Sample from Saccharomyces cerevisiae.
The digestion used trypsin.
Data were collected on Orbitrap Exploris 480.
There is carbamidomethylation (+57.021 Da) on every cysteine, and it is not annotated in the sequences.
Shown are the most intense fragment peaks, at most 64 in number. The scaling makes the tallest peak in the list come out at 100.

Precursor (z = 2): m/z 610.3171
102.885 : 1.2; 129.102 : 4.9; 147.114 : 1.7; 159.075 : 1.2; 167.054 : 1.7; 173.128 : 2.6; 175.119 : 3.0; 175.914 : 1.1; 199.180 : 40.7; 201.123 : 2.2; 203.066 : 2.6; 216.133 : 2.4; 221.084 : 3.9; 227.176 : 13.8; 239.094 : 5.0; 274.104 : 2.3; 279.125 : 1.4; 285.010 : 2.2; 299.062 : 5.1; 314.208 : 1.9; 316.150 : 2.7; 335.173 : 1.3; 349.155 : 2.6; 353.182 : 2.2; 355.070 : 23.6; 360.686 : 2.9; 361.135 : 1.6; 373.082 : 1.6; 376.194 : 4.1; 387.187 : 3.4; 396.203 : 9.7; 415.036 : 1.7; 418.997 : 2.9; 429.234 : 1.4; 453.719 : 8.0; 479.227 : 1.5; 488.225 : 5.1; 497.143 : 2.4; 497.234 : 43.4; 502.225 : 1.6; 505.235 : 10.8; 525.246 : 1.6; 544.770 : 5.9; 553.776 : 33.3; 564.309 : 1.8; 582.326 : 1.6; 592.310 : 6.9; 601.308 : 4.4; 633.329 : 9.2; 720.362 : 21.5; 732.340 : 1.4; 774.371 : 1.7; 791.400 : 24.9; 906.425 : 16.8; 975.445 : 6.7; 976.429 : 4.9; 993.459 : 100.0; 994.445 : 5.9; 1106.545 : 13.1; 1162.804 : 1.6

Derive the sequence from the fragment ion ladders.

Charge 2+ and m/z 610.3171 put the neutral mass of the precursor at 1218.620 Da.

y series, reading in from the C-terminus, initial value water plus a proton (19.018):
y1 175.119: +156.101 = R
y3 376.194: +201.075 = maybe N + S; order not shown
y4 505.235: +129.041 = E
y5 633.329: +128.094 = K
y6 720.362: +87.033 = S
y7 791.400: +71.038 = A
y8 906.425: +115.025 = D
y9 993.459: +87.034 = S
y10 1106.545: +113.086 = L/I
MH+ minus the last y ion: 113.08 = L/I

From the N-terminus, the b series, with one proton (1.007) as its origin:
b2 227.176: +226.169 = a gap consistent with L/I + L/I
b3 314.208: +87.032 = S
b4 429.234: +115.026 = D

That gives LLSDASKE[gap 201.075]R; these steps do not settle the rest. Leu and Ile weigh the same, so both are written L.

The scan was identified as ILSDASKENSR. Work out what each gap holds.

201.075: NS, 201.075 by calculation
The whole peptide comes to 1218.620 Da, against 1218.620 measured.

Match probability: 99%
Fragment assignments: int(AS) = 159.075 | int(LS-CO) = 173.128 | y1 = 175.119 | a2 = 199.180 | int(LS) = 201.123 | int(SD) = 203.066 | int(SK) = 216.133 | b2 = 227.176 | int(SDA) = 274.104 | b3 = 314.208 | int(LSD) = 316.150 | y6 2+ = 360.686 | int(SDAS) = 361.135 | y3 = 376.194 | int(LSDA) = 387.187 | y7 2+ = 396.203 | b4 = 429.234 | y8 2+ = 453.719 | y9-H2O 2+ = 488.225 | y9 2+ = 497.234 | y4 = 505.235 | y10-H2O 2+ = 544.770 | y10 2+ = 553.776 | precursor-H2O 2+ = 601.308 | y5 = 633.329 | y6 = 720.362 | y7-NH3 = 774.371 | y7 = 791.400 | y8 = 906.425 | y9-H2O = 975.445 | y9-NH3 = 976.429 | y9 = 993.459 | y10 = 1106.545